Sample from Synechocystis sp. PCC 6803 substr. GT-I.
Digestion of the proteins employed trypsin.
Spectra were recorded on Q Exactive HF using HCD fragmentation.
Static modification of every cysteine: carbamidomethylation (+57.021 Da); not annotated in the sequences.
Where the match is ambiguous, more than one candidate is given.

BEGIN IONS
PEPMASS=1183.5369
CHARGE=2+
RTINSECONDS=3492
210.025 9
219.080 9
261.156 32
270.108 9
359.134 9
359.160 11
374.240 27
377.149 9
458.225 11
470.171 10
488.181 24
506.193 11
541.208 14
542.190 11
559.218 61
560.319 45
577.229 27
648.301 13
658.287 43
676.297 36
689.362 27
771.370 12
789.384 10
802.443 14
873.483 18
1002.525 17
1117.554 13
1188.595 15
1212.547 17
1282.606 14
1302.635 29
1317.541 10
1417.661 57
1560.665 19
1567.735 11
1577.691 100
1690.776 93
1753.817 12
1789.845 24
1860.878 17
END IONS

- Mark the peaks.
  261.156  y2 +NK
374.240  y3 +L
560.319  y4 +W
689.362  y5 +E
802.443  y6 +L
873.483  y7 +A
1002.525  y8 +E
1117.554  y9 +D
1188.595  y10 +A
1302.635  y11 +N
1417.661  y12 +N(+0.98)
1577.691  y13 +C
1690.776  y14 +I
1789.845  y15 +V
1860.878  y16 +A
219.080  b2 +SM
377.149  b4 +GT
506.193  b5 +E
577.229  b6 +A
676.297  b7 +V
789.384  b8 +I
1560.665  y13-NH3
488.181  b5-H2O
559.218  b6-H2O
658.287  b7-H2O
771.370  b8-H2O
648.301  a7

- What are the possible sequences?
  #1 SMGTEAVICN(+0.98)NADEALEWLNK (confidence 90%)
#2 SMGTEAVICNN(+0.98)ADEALEWLNK (confidence 10%)
The site of the modification is ambiguous.

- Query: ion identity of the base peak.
  That's y13 at m/z 1577.691, in other words the last 13 residues (CNNADEALEWLNK), charge 1+.

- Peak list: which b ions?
  b2, b4, b5, b6, b7 and b8.

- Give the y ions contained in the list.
  y2, y3, y4, y5, y6, y7, y8, y9, y10, y11, y12, y13, y14, y15 and y16.

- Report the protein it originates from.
  CheY subfamily (sll1292, P73175), residues 23 to 43.